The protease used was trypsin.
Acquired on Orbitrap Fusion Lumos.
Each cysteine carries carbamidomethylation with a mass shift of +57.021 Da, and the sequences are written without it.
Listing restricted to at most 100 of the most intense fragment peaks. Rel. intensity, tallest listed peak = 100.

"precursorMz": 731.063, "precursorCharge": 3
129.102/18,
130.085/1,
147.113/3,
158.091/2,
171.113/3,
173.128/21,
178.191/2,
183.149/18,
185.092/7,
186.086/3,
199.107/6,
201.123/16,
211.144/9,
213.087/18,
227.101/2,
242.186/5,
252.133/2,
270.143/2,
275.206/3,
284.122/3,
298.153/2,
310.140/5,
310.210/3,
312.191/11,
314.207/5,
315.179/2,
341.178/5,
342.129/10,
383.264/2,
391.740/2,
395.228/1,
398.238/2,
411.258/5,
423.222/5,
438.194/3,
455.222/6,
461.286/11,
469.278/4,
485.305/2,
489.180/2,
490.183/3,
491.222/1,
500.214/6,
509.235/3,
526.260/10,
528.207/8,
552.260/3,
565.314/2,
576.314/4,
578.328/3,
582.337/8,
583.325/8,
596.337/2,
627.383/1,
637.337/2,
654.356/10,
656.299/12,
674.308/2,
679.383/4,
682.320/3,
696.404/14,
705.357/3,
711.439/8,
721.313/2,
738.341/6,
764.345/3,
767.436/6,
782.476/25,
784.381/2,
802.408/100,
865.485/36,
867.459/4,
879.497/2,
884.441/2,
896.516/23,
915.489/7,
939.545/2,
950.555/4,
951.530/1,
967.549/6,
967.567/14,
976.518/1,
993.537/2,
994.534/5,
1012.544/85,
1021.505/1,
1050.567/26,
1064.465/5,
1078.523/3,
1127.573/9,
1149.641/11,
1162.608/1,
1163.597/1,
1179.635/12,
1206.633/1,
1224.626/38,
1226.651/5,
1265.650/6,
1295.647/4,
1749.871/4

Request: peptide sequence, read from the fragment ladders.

In neutral form, the 3+ precursor at m/z 731.063 has a mass of 2190.167 Da.

y ladder from the C-terminus, baseline water + proton = 19.018:
y1 147.113: +128.095 = K
y2 275.206: +128.093 = K
y3 461.286: +186.080 = W
y4 576.314: +115.028 = D
y5 705.357: +129.043 = E
y6 802.408: +97.051 = P
y7 915.489: +113.081 = L/I
y8 1012.544: +97.055 = P
y9 1127.573: +115.029 = D
y10 1224.626: +97.053 = P
y11 1295.647: +71.021 = A
y? 1749.871: +454.224 = unidentified residues
Delta mass, final y ion to intact peptide (MH+): 441.30 = unidentified residues

From a start of one proton (1.007), the b ions read from the N-terminal end:
b2 201.123: +200.116 = maybe L/I + S, or T + V; order not shown
b3 314.207: +113.084 = L/I
b? 711.439: +397.232 = unidentified residues
b? 782.476: +71.037 = A
b? 896.516: +114.040 = N
b? 967.549: +71.033 = A
b? 1179.635: +212.086 = maybe D + P; order not shown

b 314.207 plus y 1749.871 differs from the neutral mass plus two protons by 128.10 = K
b 711.439 plus y 1749.871 differs from the neutral mass plus two protons by 269.13 = unidentified residues

Together the steps give <gap 200.116>LK<gap 269.13>ANAPDPLPEDWKK, with each open stretch written as its mass. I and L are not distinguished.

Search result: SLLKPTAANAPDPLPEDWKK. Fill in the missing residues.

200.116 Da is SL, whose residues add up to 200.116.
269.13 Da is PTA, whose residues add up to 269.138.
Total: 2190.168 Da calculated, 2190.167 Da from the precursor.

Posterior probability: 0.99
Identified fragments:
mz,ion
802.408,y6
1012.544,y8
1224.626,y10
782.476,b8
896.516,b9
173.128,a2
129.102,y1-H2O
213.087,internal-PD
183.149,internal-PL-CO
201.123,b2
1179.635,b12
656.299,internal-PEDWK
461.286,y3
312.191,b6-NH3(2+)
526.260,internal-PTAANA
342.129,internal-PED
211.144,internal-PL
1127.573,y9
528.207,internal-PEDW
711.439,b7
915.489,y7
185.092,internal-PD-CO
967.549,b10
455.222,internal-PTAAN
738.341,internal-PLPEDW
199.107,internal-PT
310.140,internal-PDP
423.222,internal-PDPL
994.534,y8-H2O
242.186,internal-LK
314.207,b3
576.314,y4
1295.647,y11
1749.871,y16
147.113,y1
171.113,internal-PT-CO
284.122,internal-APD
186.086,internal-AN
275.206,y2
705.357,y5
315.179,internal-WK
227.101,internal-PE
252.133,internal-PTA-H2O
391.740,b8(2+)
270.143,internal-PTA
158.091,internal-AN-CO
879.497,b9-NH3
398.238,internal-KPTA
130.085,y1-NH3
1162.608,b12-NH3